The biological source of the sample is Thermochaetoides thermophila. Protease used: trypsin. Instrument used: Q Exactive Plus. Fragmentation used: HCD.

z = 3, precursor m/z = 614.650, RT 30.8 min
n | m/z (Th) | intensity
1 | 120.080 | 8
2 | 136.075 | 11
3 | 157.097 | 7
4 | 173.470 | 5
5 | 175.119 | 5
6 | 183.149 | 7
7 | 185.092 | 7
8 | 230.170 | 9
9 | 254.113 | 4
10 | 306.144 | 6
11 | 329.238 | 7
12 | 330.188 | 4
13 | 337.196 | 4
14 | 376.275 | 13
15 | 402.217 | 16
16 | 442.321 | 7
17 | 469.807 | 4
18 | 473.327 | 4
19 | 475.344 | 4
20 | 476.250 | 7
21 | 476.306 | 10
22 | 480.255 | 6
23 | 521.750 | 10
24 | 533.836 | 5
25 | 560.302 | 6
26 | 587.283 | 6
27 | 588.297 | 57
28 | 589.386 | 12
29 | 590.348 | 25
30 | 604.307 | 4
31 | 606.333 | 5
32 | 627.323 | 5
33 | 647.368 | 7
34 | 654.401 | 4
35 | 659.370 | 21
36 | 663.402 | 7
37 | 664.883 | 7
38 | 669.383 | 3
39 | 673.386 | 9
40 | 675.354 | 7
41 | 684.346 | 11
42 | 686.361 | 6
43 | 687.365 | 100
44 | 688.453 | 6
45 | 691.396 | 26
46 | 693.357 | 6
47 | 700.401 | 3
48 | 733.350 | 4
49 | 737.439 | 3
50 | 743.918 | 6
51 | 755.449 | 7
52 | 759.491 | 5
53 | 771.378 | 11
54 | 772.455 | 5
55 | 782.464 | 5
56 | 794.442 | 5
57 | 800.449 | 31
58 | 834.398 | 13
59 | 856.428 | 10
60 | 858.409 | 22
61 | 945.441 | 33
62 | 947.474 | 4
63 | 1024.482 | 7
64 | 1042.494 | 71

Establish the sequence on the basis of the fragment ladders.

The precursor has m/z 614.650 and charge 3+, which gives a neutral mass of 1840.928 Da.

Beginning at water plus a proton (19.018), read the y ions from the C-terminus:
y1 175.119: +156.101 = R
y ion 480.255: +305.136 = an open gap
y ion 627.323: +147.068 = F
y ion 684.346: +57.023 = G
y ion 771.378: +87.032 = S
y ion 858.409: +87.031 = S
y ion 945.441: +87.032 = S
y ion 1042.494: +97.053 = P
MH+ exceeds the last y ion by 799.44, corresponding to an open gap

b ladder, read from the N-terminal end, beginning with a proton (1.007):
b2 402.217: +401.210 = a gap that could be D + G, after taking off the terminal +229.16
b3 588.297: +186.080 = W
b4 687.365: +99.068 = V
b5 800.449: +113.084 = L/I

Result: [401.210 Da]WVLPSSSGF[305.136 Da]R, incomplete where a mass is shown. L stands for leucine or isoleucine, which have the same mass.

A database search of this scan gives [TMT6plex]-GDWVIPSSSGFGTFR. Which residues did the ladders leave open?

The gap of 401.210 is [TMT6plex]-GD, calculated 401.211.
The gap of 305.136 is GTF, calculated 305.138.
Its calculated mass is 1840.931 Da, and the precursor gives 1840.928.

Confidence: 99%
Assigned peaks: 175.119 (y1), 480.255 (y4), 627.323 (y5), 684.346 (y6), 771.378 (y7), 858.409 (y8), 945.441 (y9), 1042.494 (y10), 521.750 (y10²⁺), 402.217 (b2), 588.297 (b3), 687.365 (b4), 800.449 (b5), 1024.482 (y10-H2O), 560.302 (a3), 659.370 (a4), 772.455 (a5), 157.097 (PS-CO internal), 185.092 (PS internal), 306.144 (FGT internal), 120.080 (F immonium), 230.170 (whole tag)